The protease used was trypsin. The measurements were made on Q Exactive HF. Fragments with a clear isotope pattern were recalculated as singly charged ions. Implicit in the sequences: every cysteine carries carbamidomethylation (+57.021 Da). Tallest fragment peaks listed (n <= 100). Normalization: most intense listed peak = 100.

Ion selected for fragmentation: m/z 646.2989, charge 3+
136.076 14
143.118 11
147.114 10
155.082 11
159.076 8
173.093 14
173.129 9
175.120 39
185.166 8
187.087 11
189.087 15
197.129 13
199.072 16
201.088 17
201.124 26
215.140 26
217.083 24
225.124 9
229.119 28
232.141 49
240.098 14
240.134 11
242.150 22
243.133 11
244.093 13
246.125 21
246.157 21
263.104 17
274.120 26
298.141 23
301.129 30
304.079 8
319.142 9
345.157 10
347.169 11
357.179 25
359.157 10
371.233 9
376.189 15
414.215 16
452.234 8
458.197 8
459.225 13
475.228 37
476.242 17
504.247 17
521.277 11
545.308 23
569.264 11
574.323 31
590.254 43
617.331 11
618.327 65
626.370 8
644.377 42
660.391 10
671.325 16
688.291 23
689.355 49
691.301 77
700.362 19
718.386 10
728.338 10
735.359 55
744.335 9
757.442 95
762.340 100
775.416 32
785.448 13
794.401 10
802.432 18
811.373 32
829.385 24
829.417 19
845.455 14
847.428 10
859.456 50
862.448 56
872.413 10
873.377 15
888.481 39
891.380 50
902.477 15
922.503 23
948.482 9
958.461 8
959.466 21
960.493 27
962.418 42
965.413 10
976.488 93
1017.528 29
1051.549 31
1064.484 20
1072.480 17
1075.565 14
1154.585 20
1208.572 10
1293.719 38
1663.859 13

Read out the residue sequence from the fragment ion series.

The precursor is at m/z 646.2989, its charge is 3+, and its neutral mass is 1935.875 Da.

y ladder (C-terminus first), start = water + proton (19.018):
y1 175.120: +156.102 = R
y2 232.141: +57.021 = G
y3 347.169: +115.028 = D
y4 475.228: +128.059 = Q
y5 590.254: +115.026 = D
y6 691.301: +101.047 = T
y7 762.340: +71.039 = A
y8 891.380: +129.040 = E
y9 962.418: +71.038 = A
Taking the last y ion from MH+ leaves 974.46 = residues not identified by this step

Series: b; read from: N-terminus; start: a proton (1.007):
b2 242.150: +241.143 = maybe L/I + Q; order not shown
b3 357.179: +115.029 = D
b4 504.247: +147.068 = F
b5 617.331: +113.084 = L/I
b6 718.386: +101.055 = T
b7 847.428: +129.042 = E

Joining the ladders at b 847.428 and y 962.418: 128.04 = Q

What the steps support is (241.143 Da)DFLTEQAEATDQDGR; they leave the rest open. I and L are not distinguished.

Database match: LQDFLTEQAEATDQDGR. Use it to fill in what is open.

241.143: LQ, 241.143 by calculation
Total: 1935.881 Da calculated, 1935.875 Da from the precursor.

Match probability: 0.99
Explained peaks:
m/z 175.120: y1
m/z 225.124: b2-NH3
m/z 232.141: y2
m/z 242.150: b2
m/z 347.169: y3
m/z 357.179: b3
m/z 359.157: internal-TEQ
m/z 376.189: internal-DFL
m/z 458.197: y4-NH3
m/z 475.228: y4
m/z 504.247: b4
m/z 590.254: y5
m/z 617.331: b5
m/z 691.301: y6
m/z 700.362: b6-H2O
m/z 718.386: b6
m/z 744.335: y7-H2O
m/z 762.340: y7
m/z 829.417: b7-H2O
m/z 847.428: b7
m/z 873.377: y8-H2O
m/z 891.380: y8
m/z 958.461: b8-NH3
m/z 962.418: y9